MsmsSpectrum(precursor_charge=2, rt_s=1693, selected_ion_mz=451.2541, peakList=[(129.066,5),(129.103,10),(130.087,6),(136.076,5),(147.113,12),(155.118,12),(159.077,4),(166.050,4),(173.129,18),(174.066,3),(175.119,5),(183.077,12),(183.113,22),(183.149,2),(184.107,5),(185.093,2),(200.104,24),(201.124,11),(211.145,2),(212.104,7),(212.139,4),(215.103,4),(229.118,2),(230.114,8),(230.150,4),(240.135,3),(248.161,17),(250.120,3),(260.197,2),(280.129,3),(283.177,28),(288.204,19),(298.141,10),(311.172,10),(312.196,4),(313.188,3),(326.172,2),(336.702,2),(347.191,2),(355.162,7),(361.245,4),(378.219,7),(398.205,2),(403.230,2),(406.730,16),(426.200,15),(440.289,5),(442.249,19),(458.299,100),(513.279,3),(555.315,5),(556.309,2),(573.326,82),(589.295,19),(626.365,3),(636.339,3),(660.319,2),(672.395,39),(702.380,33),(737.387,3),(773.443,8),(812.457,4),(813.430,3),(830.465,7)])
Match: AGTVDPLTK
Confidence in the match: 0.99
Modified residues: none; Elemental formula: C39H68N10O14; Calculated mass: 900.4916 Da; Protein match: Serpin B8 (SERPINB8, P50452); Organism: Homo sapiens; Order not fixed by the main ion series: none
Fragment ions:
129.066 b2
129.103 y1-H2O
130.087 y1-NH3
147.113 y1
159.077 internal GT
173.129 internal TV-CO
183.113 internal TV-H2O
183.149 internal PL-CO
201.124 internal TV
211.145 internal PL
212.104 b3-H2O
215.103 internal VD
230.114 b3
230.150 y2-H2O
248.161 y2
311.172 b4-H2O
326.172 internal DPL
336.702 y6++
361.245 y3
378.219 y7-H2O++
406.730 y8-H2O++
426.200 b5-H2O
440.289 y4-H2O
442.249 precursor-H2O++
458.299 y4
555.315 y5-H2O
573.326 y5
636.339 b7-H2O
672.395 y6
737.387 b8-H2O
773.443 y7
812.457 y8-H2O
813.430 y8-NH3
830.465 y8

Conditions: The sample was taken from Homo sapiens. Peptide fragmentation: HCD.